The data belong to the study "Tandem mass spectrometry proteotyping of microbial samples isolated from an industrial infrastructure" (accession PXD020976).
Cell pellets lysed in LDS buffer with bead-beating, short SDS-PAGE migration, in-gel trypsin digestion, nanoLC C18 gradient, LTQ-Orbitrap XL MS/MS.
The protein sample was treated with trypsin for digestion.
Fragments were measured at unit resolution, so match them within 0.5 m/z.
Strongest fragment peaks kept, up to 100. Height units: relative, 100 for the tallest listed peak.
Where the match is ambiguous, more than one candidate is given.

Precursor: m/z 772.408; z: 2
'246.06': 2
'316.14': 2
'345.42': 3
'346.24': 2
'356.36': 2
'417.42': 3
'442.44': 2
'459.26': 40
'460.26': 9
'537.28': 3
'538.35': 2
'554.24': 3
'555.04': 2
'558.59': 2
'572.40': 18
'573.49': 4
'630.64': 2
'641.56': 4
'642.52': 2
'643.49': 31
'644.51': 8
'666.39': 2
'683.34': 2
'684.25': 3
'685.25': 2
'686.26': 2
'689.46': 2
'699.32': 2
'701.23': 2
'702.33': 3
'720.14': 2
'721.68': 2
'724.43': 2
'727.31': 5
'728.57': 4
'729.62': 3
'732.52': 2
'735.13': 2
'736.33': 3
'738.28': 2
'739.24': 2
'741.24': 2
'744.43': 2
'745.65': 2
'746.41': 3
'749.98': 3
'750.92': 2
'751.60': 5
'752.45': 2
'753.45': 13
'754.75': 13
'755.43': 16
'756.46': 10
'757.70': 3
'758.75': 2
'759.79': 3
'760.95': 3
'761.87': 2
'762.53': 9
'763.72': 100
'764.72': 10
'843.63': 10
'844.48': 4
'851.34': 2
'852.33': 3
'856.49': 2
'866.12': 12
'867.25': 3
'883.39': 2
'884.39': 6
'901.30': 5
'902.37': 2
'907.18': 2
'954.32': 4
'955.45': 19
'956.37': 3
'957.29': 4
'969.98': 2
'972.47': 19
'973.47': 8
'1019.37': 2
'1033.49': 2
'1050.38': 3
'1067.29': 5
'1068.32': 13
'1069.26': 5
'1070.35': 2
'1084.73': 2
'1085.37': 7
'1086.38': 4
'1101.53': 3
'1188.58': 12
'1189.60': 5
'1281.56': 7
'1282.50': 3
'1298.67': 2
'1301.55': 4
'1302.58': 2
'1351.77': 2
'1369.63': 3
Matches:
1) QNLSEESLAINVAR | 0.99
Calculated monoisotopic mass: 1542.8002 Da
Source protein: 60S ribosomal protein L13 (LEL_02602, A0A168ID96)
Observed mass: 1542.801 Da
Order not shown by the fragments: Q1-N2, S7-L8, A9-I10, N11-A13
Peak assignments: 356.36: b3+ | 459.26: y4+ | 460.26: y4+ M+1 | 572.40: y5+ or b5+ | 643.49: y6+ | 644.51: y6+ M+1 | 684.25: b6-NH3+ | 763.72: prec-H2O++ | 843.63: y8+ | 844.48: y8+ M+1 | 884.39: b8-NH3+ | 901.30: b8+ | 902.37: b8+ M+1 | 955.45: b9-NH3+ or y9-NH3+ | 972.47: b9+ or y9+ | 1068.32: b10-NH3+ | 1069.26: b10-NH3+ M+1 | 1101.53: y10+ | 1188.58: y11+ | 1189.60: y11+ M+1 | 1281.56: b12-NH3+ | 1282.50: b12-NH3+ M+1 | 1301.55: y12+ | 1302.58: y12+ M+1 | 1369.63: b13+